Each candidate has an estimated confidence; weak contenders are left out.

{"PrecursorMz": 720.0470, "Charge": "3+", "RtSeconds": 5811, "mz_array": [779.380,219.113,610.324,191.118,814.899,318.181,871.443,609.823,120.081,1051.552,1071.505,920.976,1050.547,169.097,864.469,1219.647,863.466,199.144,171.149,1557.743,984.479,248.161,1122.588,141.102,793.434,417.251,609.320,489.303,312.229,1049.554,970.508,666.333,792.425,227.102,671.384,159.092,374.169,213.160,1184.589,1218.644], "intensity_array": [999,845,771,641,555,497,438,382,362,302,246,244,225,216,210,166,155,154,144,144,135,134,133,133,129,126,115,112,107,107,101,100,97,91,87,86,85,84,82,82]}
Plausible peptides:
  AFVVLAPEFLSHDQDQLTK (99%)
Modifications: none
Formula: C99H152N24O30
Calculated mass: 2157.1106 Da
Error: +4.0 ppm
Explained intensity: 69%
Residues whose order the peaks leave open: A1-F2, P7-E8, H12-D15, Q16-L17, T18-K19
Fragment assignments: 779.380 y13^2, 219.113 b2, 191.118 a2, 814.899 y14^2, 318.181 b3, 871.443 y15^2, 120.081 Imm-F, 1071.505 y9, 920.976 y16^2, 169.097 internal AP, 199.144 internal VV, 171.149 internal VV-CO, 1557.743 y13, 984.479 y8, 248.161 y2, 141.102 internal AP-CO, 417.251 b4, 489.303 y4, 312.229 internal VVL, 970.508 y17^2, 666.333 y11^2, 227.102 internal PE, 374.169 internal PEF, 213.160 internal VL, 1184.589 y10

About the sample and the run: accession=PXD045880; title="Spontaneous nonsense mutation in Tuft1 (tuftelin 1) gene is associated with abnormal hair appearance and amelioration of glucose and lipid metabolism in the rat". Origin (species): Rattus norvegicus. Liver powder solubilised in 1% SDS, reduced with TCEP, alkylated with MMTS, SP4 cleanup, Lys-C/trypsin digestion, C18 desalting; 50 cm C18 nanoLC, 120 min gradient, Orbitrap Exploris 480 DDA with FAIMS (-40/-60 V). Experimental condition: strain: BXH6 recombinant inbred; material: liver; genotype: wild type. Protease for the digest: trypsin. Fragmentation by HCD; spectra measured on Orbitrap Exploris 480.